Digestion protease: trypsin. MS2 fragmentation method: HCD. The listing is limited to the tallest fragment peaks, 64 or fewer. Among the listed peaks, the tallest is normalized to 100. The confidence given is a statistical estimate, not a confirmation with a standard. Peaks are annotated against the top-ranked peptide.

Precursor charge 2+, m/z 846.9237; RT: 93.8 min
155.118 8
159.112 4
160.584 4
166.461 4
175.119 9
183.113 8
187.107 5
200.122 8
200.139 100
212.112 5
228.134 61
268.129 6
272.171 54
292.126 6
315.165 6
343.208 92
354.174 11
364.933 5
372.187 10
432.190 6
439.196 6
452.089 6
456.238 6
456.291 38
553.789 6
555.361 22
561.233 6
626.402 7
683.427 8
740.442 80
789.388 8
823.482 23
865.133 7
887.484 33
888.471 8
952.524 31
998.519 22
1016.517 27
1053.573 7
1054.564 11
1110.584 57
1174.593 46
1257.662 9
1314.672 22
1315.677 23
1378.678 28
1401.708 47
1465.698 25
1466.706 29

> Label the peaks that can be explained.
175.12 y1 | 272.17 y2 | 343.21 y3 | 456.29 y4 | 555.36 y5 | 626.40 y6 | 683.43 y7 | 740.44 y8 | 887.48 y9 | 1016.52 y10 | 1174.59 y12 | 1378.68 y14 | 1465.70 y15 | 228.13 b2 | 315.17 b3 | 372.19 b4 | 823.48 y9-CH4SO | 952.52 y10-CH4SO | 998.52 y10-H2O | 1053.57 y11-CH4SO | 1110.58 y12-CH4SO | 1257.66 y13-CH4SO | 1314.67 y14-CH4SO | 1401.71 y15-CH4SO | 354.17 b4-H2O | 200.14 a2 | 292.13 SGF internal | 1315.68 y14-CH4SO isotope | 1466.71 y15 isotope

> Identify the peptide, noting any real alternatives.
NISGFGTEM[+15.9949]GGAVIAPR (99%)

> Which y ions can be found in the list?
y1, y2, y3, y4, y5, y6, y7, y8, y9, y10, y12, y14 and y15.

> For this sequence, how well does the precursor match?
+1.6 ppm, based on a calculated m/z of 846.9223.